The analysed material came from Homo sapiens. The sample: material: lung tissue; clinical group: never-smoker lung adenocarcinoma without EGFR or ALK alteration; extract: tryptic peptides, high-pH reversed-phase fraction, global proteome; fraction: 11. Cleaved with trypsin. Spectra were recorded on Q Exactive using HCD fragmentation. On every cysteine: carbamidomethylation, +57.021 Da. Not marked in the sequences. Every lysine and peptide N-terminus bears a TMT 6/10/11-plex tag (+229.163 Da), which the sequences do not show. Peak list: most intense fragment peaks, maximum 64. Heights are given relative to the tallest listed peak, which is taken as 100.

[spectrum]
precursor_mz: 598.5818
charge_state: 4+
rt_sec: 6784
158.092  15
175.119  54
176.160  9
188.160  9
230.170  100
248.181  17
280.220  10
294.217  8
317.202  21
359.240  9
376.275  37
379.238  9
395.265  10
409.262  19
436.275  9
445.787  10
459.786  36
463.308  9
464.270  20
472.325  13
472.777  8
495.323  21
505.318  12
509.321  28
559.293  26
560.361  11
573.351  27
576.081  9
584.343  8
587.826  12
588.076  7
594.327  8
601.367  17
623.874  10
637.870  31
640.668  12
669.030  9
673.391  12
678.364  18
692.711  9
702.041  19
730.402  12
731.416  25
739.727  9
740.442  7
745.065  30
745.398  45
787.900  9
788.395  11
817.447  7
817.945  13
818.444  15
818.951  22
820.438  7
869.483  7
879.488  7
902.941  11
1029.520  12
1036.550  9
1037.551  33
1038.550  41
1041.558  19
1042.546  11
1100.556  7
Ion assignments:
ion	m/z
y1 +R	175.119
y3 +AL	359.240
y4 +L	472.325
y5 +E	601.367
y6^2 +R	379.238
y9^2 +ACE	559.293
y13^2	787.900
y15^2 +TE	902.941
b1^2 +K	294.217
b3^2 +TE	409.262
b4^2 +T	459.786
b5^2 +V	509.321
b6^2 +Q	573.351
b7^2 +E	637.870
b8^2 +A	673.391
b12^3	640.668
b13^3 +L	678.364
b14^3 +A	702.041
y1-NH3	158.092
y5-NH3	584.343
y6-NH3	740.442
y7-NH3	869.483
y8-NH3	1029.520
y9-NH3	1100.556
prec-NH3^4	594.327
intact tag	230.170
y13^2 isotope	788.395
Peptide matches:
1. KTETVQEACERELALR: 99%
Mods: only the fixed ones | Elemental formula: C95[13C]8H177N27[15N]2O33S | Monoisotopic mass: 2390.2993 Da | Share of listed intensity explained: 48% | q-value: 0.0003 | Neutral mass: 2390.298 Da